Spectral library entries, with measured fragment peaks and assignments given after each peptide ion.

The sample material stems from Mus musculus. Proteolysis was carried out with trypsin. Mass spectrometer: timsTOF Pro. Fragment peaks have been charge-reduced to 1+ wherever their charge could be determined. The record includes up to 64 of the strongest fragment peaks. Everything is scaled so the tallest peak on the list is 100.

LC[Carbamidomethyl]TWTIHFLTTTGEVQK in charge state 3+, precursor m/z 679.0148
peak 271.147 14
peak 274.121 24 (b2)
peak 348.192 21
peak 374.239 14 (y3)
peak 402.447 15
peak 429.207 13
peak 468.760 31
peak 505.186 25
peak 537.281 19
peak 553.282 25
peak 560.318 27
peak 576.333 20
peak 604.287 20
peak 605.351 24
peak 632.034 35
peak 634.316 21
peak 637.318 23 (b10^2+)
peak 658.743 36
peak 661.350 41 (y6)
peak 664.218 28
peak 667.908 25
peak 674.581 30
peak 676.091 23
peak 703.376 22
peak 719.359 35
peak 733.075 28
peak 737.447 17
peak 743.736 16
peak 758.073 17
peak 759.739 22
peak 762.394 17 (y7)
peak 764.015 18
peak 773.869 22
peak 803.684 20
peak 841.824 18
peak 843.432 21
peak 846.435 25
peak 851.701 24
peak 863.443 24 (y8)
peak 871.778 21
peak 877.907 21
peak 882.957 18
peak 899.477 43
peak 921.449 21
peak 927.491 18
peak 930.831 17
peak 932.951 20
peak 935.410 18
peak 943.493 18
peak 954.468 18
peak 976.535 19 (y9)
peak 982.460 15
peak 992.414 16
peak 998.514 22
peak 1013.014 17
peak 1098.510 43
peak 1127.584 17
peak 1135.078 21
peak 1451.842 17
peak 1660.856 61 (y14)
peak 1743.905 70 (y15-18)
peak 1761.911 100 (y15)
peak 1921.936 49 (y16)
peak 2040.036 36
P(correct): 0.99

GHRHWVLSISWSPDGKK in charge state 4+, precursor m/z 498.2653
peak 323.139 6
peak 323.667 21
peak 325.690 6
peak 329.168 5
peak 332.228 24 (y3)
peak 351.188 11 (b3)
peak 369.206 6
peak 378.687 6 (b6-17^2+)
peak 380.183 10
peak 386.207 5
peak 398.200 24 (internal PDGK)
peak 401.733 5
peak 429.746 8
peak 430.234 15 (y4-17)
peak 447.254 27 (y4)
peak 473.257 5
peak 475.255 6
peak 485.234 9
peak 488.247 40 (b4)
peak 526.300 9 (y5-18)
peak 529.802 11
peak 534.794 21 (b9-18^2+)
peak 537.287 5
peak 544.311 10 (y5)
peak 545.311 38
peak 556.312 5
peak 569.794 6
peak 613.329 7 (y6-18)
peak 631.337 69 (y6)
peak 644.337 6
peak 646.323 10
peak 650.376 8
peak 659.349 5
peak 671.356 6 (b11-18^2+)
peak 674.322 35 (b5)
peak 698.320 5
peak 737.403 19
peak 745.400 42 (a6)
peak 753.386 6
peak 756.382 15
peak 767.383 10
peak 773.393 86 (b6)
peak 817.419 10 (y7)
peak 858.481 5 (a7)
peak 884.470 5
peak 886.479 50 (b7)
peak 904.442 7 (y8)
peak 927.477 11
peak 943.443 5
peak 955.497 81 (b8-18)
peak 973.507 78 (b8)
peak 995.516 10 (p^2+)
peak 1026.533 7
peak 1040.586 7
peak 1070.584 9
peak 1073.569 5
peak 1087.606 100
peak 1127.587 5
peak 1149.609 5
peak 1155.612 45 (b10-18)
peak 1173.627 32 (b10)
peak 1213.637 14
peak 1297.676 6
peak 1577.760 6
P(correct): 0.99